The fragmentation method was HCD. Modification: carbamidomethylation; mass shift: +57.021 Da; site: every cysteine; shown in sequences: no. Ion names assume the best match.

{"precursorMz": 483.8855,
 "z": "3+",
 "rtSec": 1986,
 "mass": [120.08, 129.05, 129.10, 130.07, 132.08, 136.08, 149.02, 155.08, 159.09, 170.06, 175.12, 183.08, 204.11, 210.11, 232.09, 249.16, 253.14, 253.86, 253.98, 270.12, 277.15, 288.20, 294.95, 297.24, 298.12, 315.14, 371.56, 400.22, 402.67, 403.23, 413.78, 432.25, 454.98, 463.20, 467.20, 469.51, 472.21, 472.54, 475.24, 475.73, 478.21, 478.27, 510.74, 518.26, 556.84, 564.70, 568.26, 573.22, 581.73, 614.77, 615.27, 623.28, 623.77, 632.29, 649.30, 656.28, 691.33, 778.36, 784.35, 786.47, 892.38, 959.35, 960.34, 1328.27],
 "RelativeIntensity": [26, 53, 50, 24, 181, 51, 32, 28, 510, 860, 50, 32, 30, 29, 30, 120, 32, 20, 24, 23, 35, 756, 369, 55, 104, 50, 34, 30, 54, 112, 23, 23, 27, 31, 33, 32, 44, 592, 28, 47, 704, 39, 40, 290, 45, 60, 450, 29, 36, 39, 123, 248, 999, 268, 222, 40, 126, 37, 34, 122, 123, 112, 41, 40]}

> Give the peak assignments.
623.77 y10-17^2, 288.20 y2, 478.21 precursor-17^3, 159.09 imm(W), 568.26 y9^2, 518.26 y4, 632.29 y10^2, 623.28 y10-18^2, 649.30 y5, 892.38 y7, 403.23 y3, 298.12 b2-17, 315.14 b2, 175.12 y1, 510.74 y8^2, 581.73 b9^2, 573.22 b9-17^2

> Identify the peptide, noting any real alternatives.
WQDKDQMDDLR, 0.99

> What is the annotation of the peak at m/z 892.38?
You are looking at y7 at m/z 892.38, which corresponds to the last 7 residues (DQMDDLR), charge 1+.

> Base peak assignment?
The m/z 623.77 peak is y10-17^2, meaning the last 10 residues (QDKDQMDDLR), charge 2+ after loss of ammonia.

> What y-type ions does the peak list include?
y1, y2, y3, y4, y5, y7, y8, y9 and y10.

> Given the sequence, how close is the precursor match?
Against the calculated m/z of 483.8858, the error is -0.5 ppm.